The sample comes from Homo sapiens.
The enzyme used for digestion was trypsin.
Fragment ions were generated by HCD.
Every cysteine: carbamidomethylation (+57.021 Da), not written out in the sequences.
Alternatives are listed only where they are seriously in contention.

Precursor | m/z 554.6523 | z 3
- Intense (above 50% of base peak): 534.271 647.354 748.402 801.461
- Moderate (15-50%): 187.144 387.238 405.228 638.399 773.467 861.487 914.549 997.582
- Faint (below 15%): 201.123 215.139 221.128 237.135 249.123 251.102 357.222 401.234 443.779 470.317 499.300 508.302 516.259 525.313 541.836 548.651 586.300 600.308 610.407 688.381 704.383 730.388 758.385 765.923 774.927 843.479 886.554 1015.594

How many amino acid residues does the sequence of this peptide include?
Its length is 14 residues.

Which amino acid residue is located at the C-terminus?
Arginine [R].

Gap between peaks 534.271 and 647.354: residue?
Here the gap is 113.083, a match for leucine or isoleucine (L/I) with its residue mass of 113.084.

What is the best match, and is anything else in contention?
ISRLPAYLTIQ(+0.98)MVR (confidence 99%)

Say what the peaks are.
- 187.144: internal-LT-28
- 201.123: b2
- 215.139: internal-LT
- 357.222: b3
- 401.234: b7^2+
- 405.228: y3
- 499.300: b9-18^2+
- 508.302: b9^2+
- 516.259: y4-18
- 534.271: y4
- 548.651: precursor-18^3+
- 610.407: a6
- 638.399: b6
- 647.354: y5
- 730.388: y6-18
- 748.402: y6
- 765.923: y13-18^2+
- 773.467: a7
- 774.927: y13^2+
- 801.461: b7
- 843.479: y7-18
- 861.487: y7
- 886.554: a8
- 914.549: b8
- 997.582: b9-18
- 1015.594: b9

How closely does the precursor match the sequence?
The error is +1.0 ppm, given a calculated m/z of 554.6518.

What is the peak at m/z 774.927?
Assignment for m/z 774.927: y13^2+, i.e. the last 13 residues (SRLPAYLTIQMVR), charge 2+.

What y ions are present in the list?
y3, y4, y5, y6, y7 and y13.

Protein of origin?
Ubiquitin carboxyl-terminal hydrolase 14 (USP14, P54578), residues 317 to 330.